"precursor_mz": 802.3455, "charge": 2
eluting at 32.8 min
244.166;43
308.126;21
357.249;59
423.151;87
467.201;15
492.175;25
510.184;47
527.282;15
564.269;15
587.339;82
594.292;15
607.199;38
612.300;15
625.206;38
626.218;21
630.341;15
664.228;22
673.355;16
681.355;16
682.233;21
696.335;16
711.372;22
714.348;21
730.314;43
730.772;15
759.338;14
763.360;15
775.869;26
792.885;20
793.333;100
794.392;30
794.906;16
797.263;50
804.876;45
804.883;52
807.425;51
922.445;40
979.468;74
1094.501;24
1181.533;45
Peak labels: 244.166 -> y2, 308.126 -> b3, 357.249 -> y3, 423.151 -> b4, 492.175 -> b5-H2O, 510.184 -> b5, 587.339 -> y5, 607.199 -> b6-H2O, 625.206 -> b6, 664.228 -> b7-H2O, 682.233 -> b7, 730.314 -> y13²⁺, 793.333 -> p-H2O²⁺, 797.263 -> b8, 807.425 -> y7, 922.445 -> y8, 979.468 -> y9, 1094.501 -> y10, 1181.533 -> y11
Putative IDs:
  SGYDSDGDGYTELPK (almost certain)
PTMs: none
Calculated mass: 1602.6686 Da
Error: +4.9 ppm
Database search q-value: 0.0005
Precursor neutral mass: 1602.676 Da
Residues the ladder does not order: S1-G2, G9-Y10, T11-E12, P14-K15

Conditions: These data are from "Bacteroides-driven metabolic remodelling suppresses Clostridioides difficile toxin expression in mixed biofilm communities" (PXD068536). The sample comes from Phocaeicola dorei CL02T00C15. Experimental condition: strain: CL02T00C15; medium: SAB+ broth. Peptides were produced with trypsin as the protease. Mass spectrometer used: timsTOF Pro.